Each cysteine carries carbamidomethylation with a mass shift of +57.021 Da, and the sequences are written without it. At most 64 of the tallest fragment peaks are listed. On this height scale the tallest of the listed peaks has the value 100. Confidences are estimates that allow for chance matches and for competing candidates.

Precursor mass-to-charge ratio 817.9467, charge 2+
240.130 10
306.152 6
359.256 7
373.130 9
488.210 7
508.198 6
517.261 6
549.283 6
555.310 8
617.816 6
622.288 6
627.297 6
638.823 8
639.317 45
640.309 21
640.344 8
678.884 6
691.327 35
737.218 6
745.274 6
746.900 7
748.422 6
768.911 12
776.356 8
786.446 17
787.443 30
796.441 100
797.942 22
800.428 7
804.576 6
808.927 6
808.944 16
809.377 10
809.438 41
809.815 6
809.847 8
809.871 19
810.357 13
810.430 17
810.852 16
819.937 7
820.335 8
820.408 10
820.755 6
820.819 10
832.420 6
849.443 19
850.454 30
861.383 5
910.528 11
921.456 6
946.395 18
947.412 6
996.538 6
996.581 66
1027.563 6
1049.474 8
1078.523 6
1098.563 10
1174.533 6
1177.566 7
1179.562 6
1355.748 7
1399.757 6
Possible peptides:
* VHSSGK[+43.0058]PIPACVVLK: 40%
Fragment matches:
359.26,y3 +VLK
786.45,y7
996.58,y9 +PI
639.32,b6
849.44,b8 +PI
1177.57,b11 +PAC
638.82,b12²⁺ +V
306.15,b3-H2O
622.29,b6-NH3
832.42,b8-NH3
808.94,precursor-H2O²⁺
809.44,precursor-NH3²⁺
640.34,internal PACVVL

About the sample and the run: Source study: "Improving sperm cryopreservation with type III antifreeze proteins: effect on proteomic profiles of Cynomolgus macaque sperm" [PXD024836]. Sample details: organism: Macaca fascicularis; material: sperm. Proteins were cut into peptides with trypsin. Spectrometer: timsTOF Pro.